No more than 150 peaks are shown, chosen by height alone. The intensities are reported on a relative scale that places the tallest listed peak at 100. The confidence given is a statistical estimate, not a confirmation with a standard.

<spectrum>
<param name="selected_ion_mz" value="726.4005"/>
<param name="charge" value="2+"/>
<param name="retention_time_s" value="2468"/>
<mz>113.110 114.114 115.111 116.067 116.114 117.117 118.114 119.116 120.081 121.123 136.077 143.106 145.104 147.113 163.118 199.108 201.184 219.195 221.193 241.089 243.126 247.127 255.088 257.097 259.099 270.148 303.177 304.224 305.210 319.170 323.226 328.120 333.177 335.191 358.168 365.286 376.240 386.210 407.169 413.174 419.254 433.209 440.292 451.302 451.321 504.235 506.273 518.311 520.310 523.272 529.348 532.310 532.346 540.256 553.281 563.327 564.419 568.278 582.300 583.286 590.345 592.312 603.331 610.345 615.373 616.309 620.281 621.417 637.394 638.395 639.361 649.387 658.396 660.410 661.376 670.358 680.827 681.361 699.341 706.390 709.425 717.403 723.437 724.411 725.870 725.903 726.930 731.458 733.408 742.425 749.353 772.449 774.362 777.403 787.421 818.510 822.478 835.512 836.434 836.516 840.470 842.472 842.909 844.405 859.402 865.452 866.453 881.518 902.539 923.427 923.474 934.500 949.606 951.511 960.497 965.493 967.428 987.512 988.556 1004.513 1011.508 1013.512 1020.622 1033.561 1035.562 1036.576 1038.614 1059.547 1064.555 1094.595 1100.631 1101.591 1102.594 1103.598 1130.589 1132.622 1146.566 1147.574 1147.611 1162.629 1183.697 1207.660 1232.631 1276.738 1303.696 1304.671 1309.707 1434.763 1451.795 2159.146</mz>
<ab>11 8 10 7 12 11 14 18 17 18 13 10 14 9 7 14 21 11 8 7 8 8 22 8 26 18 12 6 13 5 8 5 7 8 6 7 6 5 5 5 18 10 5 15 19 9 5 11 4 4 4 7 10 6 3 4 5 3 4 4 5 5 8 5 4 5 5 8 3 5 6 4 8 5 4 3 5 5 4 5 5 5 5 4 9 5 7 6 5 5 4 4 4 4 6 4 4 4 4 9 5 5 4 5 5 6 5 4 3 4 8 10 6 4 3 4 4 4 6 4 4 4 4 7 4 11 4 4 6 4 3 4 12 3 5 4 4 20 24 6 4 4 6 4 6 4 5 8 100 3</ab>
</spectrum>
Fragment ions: 303.177 y2, 529.348 y4, 658.396 y5, 787.421 y6, 934.500 y7, 1033.561 y8, 419.254 b1, 923.474 b5, 1036.576 b6, 777.403 b4-NH3, 1132.622 b7-NH3, 637.394 a3, 717.403 precursor-H2O²⁺, 305.210 cleaved tag, 113.110 tag reporter, 114.114 tag reporter, 115.111 tag reporter, 116.114 tag reporter, 117.117 tag reporter, 118.114 tag reporter, 119.116 tag reporter
Proposed peptides:
- (+304.21)-NVFEEILQR (confidence 0.90)
Chemical formula: C58[13C]7H106N17[15N]O19 | Theoretical neutral mass: 1450.8087 Da | Bonds covered: 7 of 8 | Species: Arachis hypogaea | Order not shown by the fragments: Q8-R9

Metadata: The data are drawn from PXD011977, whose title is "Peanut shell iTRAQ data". In terms of species, the sample is from Arachis hypogaea. Experimental condition: run type: fraction series; material: shell; extract: high-pH reversed-phase peptide fraction; itraq channels: mixed treatment conditions. The peptides result from digestion with trypsin. Measurements were performed with TripleTOF 5600 as the instrument.